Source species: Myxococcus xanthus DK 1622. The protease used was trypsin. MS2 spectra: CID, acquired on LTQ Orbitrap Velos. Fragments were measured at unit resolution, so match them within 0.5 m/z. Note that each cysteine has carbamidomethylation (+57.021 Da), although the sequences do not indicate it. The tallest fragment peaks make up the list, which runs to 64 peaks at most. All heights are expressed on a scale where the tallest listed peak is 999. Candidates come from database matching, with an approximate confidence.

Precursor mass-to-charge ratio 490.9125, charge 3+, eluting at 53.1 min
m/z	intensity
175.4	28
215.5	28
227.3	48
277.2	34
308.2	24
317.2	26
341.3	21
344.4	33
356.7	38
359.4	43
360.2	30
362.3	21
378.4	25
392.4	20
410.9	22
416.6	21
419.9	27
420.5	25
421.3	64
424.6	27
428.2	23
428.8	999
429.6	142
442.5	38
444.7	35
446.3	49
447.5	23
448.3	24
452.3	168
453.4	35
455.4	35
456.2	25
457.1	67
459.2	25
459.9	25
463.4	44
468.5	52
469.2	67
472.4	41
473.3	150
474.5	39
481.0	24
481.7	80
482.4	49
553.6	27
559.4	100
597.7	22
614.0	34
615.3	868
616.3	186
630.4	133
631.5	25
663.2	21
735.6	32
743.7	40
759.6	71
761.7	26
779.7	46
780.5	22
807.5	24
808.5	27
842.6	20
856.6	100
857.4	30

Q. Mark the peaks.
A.
* 317.2 = y(3) +VAK
* 446.3 = y(4) +E
* 559.4 = y(5) +I
* 630.4 = y(6) +A
* 759.6 = y(7) +E
* 856.6 = y(8) +P
* 428.8 = y(8)^2
* 452.3 = b(5)
* 615.3 = b(6) +Y
* 356.7 = b(7)^2 +P
* 453.4 = b(5) iso1
* 616.3 = b(6) iso1
* 631.5 = y(6) iso1
* 857.4 = y(8) iso1

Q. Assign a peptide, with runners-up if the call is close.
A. HADAGYPEAIEVAK
Estimated confidence: very strong
Other possibilities: none found

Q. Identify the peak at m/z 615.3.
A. That peak, m/z 615.3, is b(6): the first 6 residues (HADAGY), charge 1+.

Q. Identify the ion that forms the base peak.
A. m/z 428.8 = y(8)^2; the last 8 residues (PEAIEVAK), charge 2+.

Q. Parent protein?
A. Urocanate hydratase (hutU, Q1D4A7), residues 527 to 540.

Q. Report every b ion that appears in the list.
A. b5, b6 and b7.